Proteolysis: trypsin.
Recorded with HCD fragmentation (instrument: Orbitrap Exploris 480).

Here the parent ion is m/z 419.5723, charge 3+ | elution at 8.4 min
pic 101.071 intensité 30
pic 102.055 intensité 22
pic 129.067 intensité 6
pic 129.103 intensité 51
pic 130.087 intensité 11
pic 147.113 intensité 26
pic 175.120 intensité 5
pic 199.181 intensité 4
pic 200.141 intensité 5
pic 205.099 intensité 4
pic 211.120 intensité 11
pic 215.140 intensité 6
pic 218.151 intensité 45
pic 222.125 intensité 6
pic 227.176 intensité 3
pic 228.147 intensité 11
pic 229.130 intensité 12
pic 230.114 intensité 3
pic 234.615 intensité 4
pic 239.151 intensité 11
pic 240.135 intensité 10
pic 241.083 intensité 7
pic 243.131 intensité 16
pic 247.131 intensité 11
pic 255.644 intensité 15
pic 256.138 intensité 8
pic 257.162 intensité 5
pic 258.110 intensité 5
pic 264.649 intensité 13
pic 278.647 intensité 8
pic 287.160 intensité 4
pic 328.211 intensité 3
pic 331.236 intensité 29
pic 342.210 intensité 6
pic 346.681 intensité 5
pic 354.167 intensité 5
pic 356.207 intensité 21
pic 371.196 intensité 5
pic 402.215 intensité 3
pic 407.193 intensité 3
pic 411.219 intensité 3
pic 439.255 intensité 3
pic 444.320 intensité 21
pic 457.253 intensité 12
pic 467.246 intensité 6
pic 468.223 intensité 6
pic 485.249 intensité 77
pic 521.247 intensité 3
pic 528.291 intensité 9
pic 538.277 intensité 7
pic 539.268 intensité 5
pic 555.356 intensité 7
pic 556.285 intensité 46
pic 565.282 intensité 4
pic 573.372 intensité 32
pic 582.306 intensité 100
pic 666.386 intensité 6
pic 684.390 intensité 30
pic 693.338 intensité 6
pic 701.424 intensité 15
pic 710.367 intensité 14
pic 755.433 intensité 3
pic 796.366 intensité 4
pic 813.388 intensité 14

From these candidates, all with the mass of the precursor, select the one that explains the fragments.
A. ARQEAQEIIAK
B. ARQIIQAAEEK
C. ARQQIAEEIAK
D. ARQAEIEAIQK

A
Ion types: b and y; matched: 12 for A, 3 for B, 5 for C and 6 for D.

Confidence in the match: high, 99%
Fragment ions: 101.07 [Imm-Q], 102.06 [Imm-E], 129.10 [y1-H2O], 130.09 [y1-NH3], 147.11 [y1], 199.18 [int. II-CO], 200.14 [y2-H2O], 211.12 [b2-NH3], 218.15 [y2], 227.18 [int. II], 228.15 [b2], 230.11 [int. QE-CO], 234.62 [b4-NH3++], 243.13 [b4++], 258.11 [int. QE], 278.65 [b5++], 328.21 [a3], 331.24 [y3], 342.21 [y6-H2O++], 356.21 [b3], 371.20 [int. QEI], 444.32 [y4], 457.25 [a4], 468.22 [b4-NH3], 485.25 [b4], 528.29 [a5], 538.28 [b5-H2O], 555.36 [y5-H2O], 556.29 [b5], 684.39 [y6-NH3], 701.42 [y6], 755.43 [y7-NH3], 796.37 [b7-NH3], 813.39 [b7]